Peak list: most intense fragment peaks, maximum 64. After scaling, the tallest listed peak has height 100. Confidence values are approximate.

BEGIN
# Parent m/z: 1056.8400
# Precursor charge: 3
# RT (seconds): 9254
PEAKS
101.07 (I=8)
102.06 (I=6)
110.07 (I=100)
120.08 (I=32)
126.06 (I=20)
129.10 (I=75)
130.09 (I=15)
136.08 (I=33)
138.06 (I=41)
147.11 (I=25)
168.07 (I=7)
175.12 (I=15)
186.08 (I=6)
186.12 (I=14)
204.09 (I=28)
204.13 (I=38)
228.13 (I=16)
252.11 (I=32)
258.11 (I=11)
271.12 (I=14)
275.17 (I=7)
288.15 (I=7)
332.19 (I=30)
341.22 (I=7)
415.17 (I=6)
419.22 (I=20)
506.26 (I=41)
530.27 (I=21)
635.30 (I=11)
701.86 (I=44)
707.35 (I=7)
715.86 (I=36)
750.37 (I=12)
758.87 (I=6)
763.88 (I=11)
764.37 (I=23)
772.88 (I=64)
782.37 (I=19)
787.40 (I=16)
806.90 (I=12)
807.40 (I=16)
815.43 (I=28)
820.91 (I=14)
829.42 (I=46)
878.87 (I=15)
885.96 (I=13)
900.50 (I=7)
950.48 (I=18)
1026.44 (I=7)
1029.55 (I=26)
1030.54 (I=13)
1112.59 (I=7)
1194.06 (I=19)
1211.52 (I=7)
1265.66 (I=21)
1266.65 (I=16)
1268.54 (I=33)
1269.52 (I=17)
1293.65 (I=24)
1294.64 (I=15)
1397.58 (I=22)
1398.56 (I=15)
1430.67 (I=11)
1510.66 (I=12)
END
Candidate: MRLEKEIETYHNLLEGGQEDFESSGAGK picked at isotope +1
Reliability: 0.90
PTMs: none; Share of listed intensity explained: 70%; From protein: Keratin, type I cytoskeletal 9 (KRT9, P35527); Position in protein: 445-472; Protein's organism: Homo sapiens; Neutral mass: 3167.498 Da (M+1 peak)
Fragment matches: 147.11 y1, 204.13 y2, 275.17 y3, 332.19 y4, 419.22 y5, 506.26 y6, 635.30 y7, 782.37 y8, 1026.44 y10, 1211.52 y12, 1268.54 y13, 1397.58 y14, 1510.66 y15, 288.15 b2, 530.27 b4, 787.40 b6, 900.50 b7, 1029.55 b8, 1293.65 b10, 715.86 b11++, 772.88 b12++, 829.42 b13++, 885.96 b14++, 950.48 b15++, 129.10 y1-H2O, 130.09 y1-NH3, 186.12 y2-H2O, 271.12 b2-NH3, 1112.59 b9-H2O, 707.35 b11-NH3++, 763.88 b12-H2O++, 820.91 b13-NH3++, 228.13 int(NL), 252.11 int(HN), 258.11 int(QE), 341.22 int(NLL), 415.17 int(YHN), 101.07 imm(Q), 102.06 imm(E), 110.07 imm(H), 120.08 imm(F), 136.08 imm(Y)

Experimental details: The sample comes from Homo sapiens. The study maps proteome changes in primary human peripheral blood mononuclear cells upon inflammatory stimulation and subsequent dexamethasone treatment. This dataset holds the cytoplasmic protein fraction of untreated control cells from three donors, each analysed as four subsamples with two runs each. Experimental condition: material: peripheral blood mononuclear cells; treatment: untreated control; extract: cytoplasmic proteins; method: LC-MS/MS, Q Exactive. Digestion enzyme: trypsin. The data were collected using HCD fragmentation.